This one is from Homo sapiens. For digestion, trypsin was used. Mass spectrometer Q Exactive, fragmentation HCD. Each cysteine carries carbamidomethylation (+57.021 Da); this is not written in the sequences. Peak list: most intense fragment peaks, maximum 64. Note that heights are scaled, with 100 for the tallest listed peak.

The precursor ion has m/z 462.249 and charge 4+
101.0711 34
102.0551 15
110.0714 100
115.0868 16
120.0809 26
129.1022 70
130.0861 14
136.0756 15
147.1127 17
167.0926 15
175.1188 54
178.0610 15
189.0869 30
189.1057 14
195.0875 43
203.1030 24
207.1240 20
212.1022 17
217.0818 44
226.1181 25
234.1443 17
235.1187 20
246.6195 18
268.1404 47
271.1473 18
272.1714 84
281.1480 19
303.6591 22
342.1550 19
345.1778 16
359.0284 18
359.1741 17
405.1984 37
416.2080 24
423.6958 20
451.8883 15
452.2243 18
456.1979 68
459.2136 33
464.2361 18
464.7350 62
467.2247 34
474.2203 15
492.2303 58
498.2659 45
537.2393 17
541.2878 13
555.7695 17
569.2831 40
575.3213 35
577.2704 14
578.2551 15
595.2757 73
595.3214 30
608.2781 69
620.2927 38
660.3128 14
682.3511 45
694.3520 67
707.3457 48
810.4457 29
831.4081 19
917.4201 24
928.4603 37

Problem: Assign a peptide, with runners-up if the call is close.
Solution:
1) GHFNIQPNKKSPPEPR [very strong, 99%]

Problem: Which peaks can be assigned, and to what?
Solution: 101.0711 (imm Q); 102.0551 (imm E); 110.0714 (imm H); 120.0809 (imm F); 167.0926 (a2); 175.1188 (y1); 195.0875 (b2); 272.1714 (y2); 342.1550 (b3); 456.1979 (b4); 498.2659 (y4); 541.2878 (a5); 569.2831 (b5); 575.3213 (y10²⁺); 595.3214 (y5); 682.3511 (y6); 810.4457 (y7)